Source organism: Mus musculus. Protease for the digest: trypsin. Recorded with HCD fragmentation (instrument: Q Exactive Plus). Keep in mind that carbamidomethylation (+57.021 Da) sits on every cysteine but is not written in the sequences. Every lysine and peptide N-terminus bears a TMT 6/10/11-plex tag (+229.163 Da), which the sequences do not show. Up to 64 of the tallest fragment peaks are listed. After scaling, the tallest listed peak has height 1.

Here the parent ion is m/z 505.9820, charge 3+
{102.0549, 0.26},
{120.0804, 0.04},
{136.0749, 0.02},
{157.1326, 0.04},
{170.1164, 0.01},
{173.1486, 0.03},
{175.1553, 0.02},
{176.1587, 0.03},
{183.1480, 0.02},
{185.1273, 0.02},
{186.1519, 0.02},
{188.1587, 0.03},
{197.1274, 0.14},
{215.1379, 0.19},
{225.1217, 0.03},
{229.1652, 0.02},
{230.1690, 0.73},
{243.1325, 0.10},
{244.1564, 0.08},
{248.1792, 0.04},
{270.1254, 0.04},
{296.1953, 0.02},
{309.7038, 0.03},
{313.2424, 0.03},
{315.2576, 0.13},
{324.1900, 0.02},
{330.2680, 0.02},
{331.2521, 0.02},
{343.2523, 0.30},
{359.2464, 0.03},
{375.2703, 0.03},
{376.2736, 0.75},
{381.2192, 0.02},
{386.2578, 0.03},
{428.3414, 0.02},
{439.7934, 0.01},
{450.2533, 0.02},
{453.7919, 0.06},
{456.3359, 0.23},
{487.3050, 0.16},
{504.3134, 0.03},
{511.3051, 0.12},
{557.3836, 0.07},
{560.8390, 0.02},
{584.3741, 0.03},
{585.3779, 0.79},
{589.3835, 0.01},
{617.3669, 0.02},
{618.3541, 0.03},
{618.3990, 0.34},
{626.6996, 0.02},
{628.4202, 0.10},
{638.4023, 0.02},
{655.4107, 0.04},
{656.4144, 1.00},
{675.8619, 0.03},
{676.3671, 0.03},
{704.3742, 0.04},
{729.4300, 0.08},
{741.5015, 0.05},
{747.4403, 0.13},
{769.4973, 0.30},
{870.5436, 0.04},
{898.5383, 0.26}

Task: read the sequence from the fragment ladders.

The precursor at m/z 505.9820 with charge 3+ has a neutral mass of 1514.924 Da.

y ions: C-terminus first, starting mass water plus a proton (19.018):
y1 376.2736: +357.2558 = K(+229.16)
y3 618.3990: +242.1254 = a gap consistent with E + L/I
y4 747.4403: +129.0413 = E
Intact peptide (MH+) less the final y ion: 768.49 = unidentified residues

b ions: N-terminus first, starting mass one proton (1.007):
b1 343.2523: +342.2450 = L/I with the terminal +229.16
b2 456.3359: +113.0836 = L/I
b3 585.3779: +129.0420 = E
b4 656.4144: +71.0365 = A
b5 769.4973: +113.0829 = L/I
b6 898.5383: +129.0410 = E
From the end of the b ladder to the whole peptide (MH+, less water): 599.38 = unidentified residues

So far the sequence reads LLEALE<gap 242.1254>K, with masses in place of the unread parts. L stands for leucine or isoleucine, which have the same mass.

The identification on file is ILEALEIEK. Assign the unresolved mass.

Gap 242.1254 -> IE (242.127)
Peptide mass: 1514.933 Da (calculated).

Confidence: confident
Ion assignments:
102.0549 E immonium
157.1326 internal-AL-CO
185.1273 internal-AL
215.1379 internal-LE-CO
225.1217 internal-LE-H2O
230.1690 tag ion
243.1325 internal-LE
244.1564 y2-H2O++
309.7038 y3++
315.2576 a1
343.2523 b1
359.2464 y1-NH3
376.2736 y1
428.3414 a2
456.3359 b2
487.3050 y2-H2O
557.3836 a3
585.3779 b3
618.3990 y3
628.4202 a4
638.4023 b4-H2O
656.4144 b4
729.4300 y4-H2O
741.5015 a5
747.4403 y4
769.4973 b5
870.5436 a6
898.5383 b6